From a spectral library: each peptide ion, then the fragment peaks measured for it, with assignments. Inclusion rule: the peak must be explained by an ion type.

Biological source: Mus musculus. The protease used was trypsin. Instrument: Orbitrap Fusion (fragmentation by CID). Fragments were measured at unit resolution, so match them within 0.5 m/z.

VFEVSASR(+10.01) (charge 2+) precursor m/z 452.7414
219.3	129	a2
247.2	176	b2
272.2	158	y2
343.2	69	y3
376.3	103	b3
430.3	237	y4
443.7	999	parent-H2O++
475.3	90	b4
529.3	212	y5
640.4	73	y6-H2O
658.4	598	y6
659.4	108	y6 isotope
Confidence: very strong, 99%